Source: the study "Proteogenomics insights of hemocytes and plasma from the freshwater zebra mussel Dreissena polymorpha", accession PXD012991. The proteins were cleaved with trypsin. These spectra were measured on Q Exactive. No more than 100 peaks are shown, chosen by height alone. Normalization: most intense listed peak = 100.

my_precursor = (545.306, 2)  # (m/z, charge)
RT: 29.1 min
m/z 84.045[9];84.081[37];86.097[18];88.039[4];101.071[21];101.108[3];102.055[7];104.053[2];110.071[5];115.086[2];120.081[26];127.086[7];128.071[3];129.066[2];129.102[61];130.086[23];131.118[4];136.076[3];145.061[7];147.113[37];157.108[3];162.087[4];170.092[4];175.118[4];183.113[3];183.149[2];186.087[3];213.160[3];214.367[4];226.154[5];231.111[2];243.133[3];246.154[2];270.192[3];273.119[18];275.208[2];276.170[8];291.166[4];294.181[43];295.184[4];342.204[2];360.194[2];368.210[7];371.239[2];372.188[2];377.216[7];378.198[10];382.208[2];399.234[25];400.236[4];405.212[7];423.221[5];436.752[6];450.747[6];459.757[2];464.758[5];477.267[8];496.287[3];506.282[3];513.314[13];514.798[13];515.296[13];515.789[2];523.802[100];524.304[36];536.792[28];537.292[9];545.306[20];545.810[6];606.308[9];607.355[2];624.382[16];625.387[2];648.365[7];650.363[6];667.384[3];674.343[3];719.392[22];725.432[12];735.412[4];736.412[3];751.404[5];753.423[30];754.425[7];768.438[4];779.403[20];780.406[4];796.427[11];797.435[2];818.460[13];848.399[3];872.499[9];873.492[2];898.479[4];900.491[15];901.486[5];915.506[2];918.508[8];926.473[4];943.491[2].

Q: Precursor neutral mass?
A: 1088.597 Da, calculated as (m/z − 1.00728) × 2.

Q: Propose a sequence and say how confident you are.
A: RLEPK[Carbamyl]EFK, 90%

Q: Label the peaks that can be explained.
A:
84.045 → imm(E-H2O)
84.081 → imm(K-NH3)
86.097 → imm(L/I)
101.108 → imm(K)
102.055 → imm(E)
120.081 → imm(F)
129.102 → y1-H2O
130.086 → y1-NH3
147.113 → y1
270.192 → b2
276.170 → y2-H2O
294.181 → y2
295.184 → y2+i
371.239 → a3
382.208 → b3-NH3
399.234 → b3
400.236 → b3+i
405.212 → y3-H2O
423.221 → y3
496.287 → b4
536.792 → precursor-NH3^2
537.292 → precursor-NH3^2+i
545.306 → precursor^2
545.810 → precursor^2+i
650.363 → b5-NH3
667.384 → b5
674.343 → y5-NH3
768.438 → a6
779.403 → b6-NH3
780.406 → b6-NH3+i
796.427 → b6
797.435 → b6+i
915.506 → a7
926.473 → b7-NH3
943.491 → b7

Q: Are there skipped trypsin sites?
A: Missed after R1; count 1.

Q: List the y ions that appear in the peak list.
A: y1, y2 and y3.